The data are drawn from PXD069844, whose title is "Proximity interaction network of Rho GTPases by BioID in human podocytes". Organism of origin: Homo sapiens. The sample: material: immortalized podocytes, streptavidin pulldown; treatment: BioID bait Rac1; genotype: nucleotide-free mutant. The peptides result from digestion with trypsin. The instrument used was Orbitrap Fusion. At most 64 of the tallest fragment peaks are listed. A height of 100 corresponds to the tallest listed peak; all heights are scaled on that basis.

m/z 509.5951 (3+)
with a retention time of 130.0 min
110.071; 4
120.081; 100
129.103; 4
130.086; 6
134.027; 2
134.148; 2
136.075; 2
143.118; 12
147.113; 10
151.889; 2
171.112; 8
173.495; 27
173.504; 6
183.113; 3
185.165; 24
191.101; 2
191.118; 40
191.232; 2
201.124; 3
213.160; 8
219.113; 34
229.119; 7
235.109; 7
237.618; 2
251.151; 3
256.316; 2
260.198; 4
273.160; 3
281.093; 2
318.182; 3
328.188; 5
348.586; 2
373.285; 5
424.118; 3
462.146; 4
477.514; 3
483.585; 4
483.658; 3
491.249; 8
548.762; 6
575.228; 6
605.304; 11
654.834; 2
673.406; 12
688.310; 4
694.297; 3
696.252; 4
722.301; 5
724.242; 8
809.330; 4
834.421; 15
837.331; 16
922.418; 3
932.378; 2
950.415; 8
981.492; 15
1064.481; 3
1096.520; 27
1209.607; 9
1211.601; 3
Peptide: FAVLDFC[Carboxymethyl]YHLLK, near certain
Modifications: carboxymethylation on C7
Chemical formula: C74H107N15O18S
Monoisotopic mass: 1525.7639 Da
Share of listed intensity explained: 75%
From protein: Cytoplasmic FMR1-interacting protein 1 (CYFIP1, Q7L576)
Position in protein: 1174-1185
Taxon: Homo sapiens
Fragment ions:
147.113 → y_1
260.198 → y_2
373.285 → y_3
673.406 → y_5
834.421 → y_6
981.492 → y_7
491.249 → y_7 2+
1096.520 → y_8
548.762 → y_8 2+
1209.607 → y_9
605.304 → y_9 2+
654.834 → y_10 2+
219.113 → b_2
318.182 → b_3
129.103 → y_1-H2O
130.086 → y_1-NH3
191.118 → a_2
143.118 → AV-CO internal
171.112 → AV internal
185.165 → VL-CO internal
201.124 → LD-CO internal
213.160 → VL internal
229.119 → LD internal
251.151 → HL internal
328.188 → VLD internal
424.118 → DFC[Carboxymethyl] internal
462.146 → C[Carboxymethyl]YH internal
575.228 → C[Carboxymethyl]YHL internal
110.071 → imm H
120.081 → imm F
136.075 → imm Y